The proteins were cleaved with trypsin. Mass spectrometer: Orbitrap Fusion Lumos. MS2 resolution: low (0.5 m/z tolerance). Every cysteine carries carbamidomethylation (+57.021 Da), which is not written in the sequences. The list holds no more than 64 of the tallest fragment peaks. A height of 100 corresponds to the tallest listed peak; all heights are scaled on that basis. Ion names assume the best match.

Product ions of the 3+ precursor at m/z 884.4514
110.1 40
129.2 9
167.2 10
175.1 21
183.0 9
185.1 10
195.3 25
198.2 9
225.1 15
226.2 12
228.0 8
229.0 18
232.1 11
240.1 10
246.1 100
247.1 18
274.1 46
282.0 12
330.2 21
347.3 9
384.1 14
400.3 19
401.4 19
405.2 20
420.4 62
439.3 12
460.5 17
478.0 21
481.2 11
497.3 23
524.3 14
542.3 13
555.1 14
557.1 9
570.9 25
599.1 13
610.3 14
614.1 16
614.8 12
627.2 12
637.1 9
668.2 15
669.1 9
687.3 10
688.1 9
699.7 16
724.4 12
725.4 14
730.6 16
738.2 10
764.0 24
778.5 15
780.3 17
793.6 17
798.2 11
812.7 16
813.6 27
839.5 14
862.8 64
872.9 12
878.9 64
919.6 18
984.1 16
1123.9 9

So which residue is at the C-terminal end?
Arginine (R).

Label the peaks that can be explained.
[(110.1, "imm. H"), (175.1, "y1"), (246.1, "a2"), (274.1, "b2"), (400.3, "y3"), (405.2, "b3"), (420.4, "y7++"), (542.3, "y9++ or y15+++"), (570.9, "y10++"), (599.1, "b5"), (627.2, "y5"), (668.2, "b6-H2O"), (699.7, "y13++"), (793.6, "y22+++"), (839.5, "y7"), (862.8, "y16++"), (878.9, "parent-H2O+++")]

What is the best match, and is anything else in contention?
  CLMGHSEIVVQGLSGEDVLARPQR (99%)